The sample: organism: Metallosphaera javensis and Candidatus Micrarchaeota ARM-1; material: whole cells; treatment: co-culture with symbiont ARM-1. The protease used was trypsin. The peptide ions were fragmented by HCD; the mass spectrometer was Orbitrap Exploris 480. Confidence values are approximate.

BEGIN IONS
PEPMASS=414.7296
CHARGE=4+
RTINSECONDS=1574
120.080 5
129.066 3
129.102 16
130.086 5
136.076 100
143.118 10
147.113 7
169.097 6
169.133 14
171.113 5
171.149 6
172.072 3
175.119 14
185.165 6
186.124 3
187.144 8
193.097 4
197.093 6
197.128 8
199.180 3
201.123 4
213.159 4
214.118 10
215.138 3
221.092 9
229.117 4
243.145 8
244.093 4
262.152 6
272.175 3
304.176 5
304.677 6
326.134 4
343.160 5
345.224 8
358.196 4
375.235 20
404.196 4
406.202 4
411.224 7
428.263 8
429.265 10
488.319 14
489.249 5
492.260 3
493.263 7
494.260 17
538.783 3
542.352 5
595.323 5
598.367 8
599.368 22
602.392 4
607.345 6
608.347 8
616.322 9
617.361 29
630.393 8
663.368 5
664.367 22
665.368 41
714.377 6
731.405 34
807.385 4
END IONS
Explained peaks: y1 147.113 | y7 807.385 | y7^2 404.196 | y9^2 489.249 | y10^2 538.783 | y11^2 595.323 | b3 172.072 | y1-18 129.102 | y1-17 130.086 | y2-18 186.124
Top candidate: GGGVPVLVAVHQNHSGK (probable)
Elemental formula: C72H118N24O21 | Calculated monoisotopic mass: 1654.8903 Da | Precursor mass error: -0.6 ppm | Matched intensity: 9% | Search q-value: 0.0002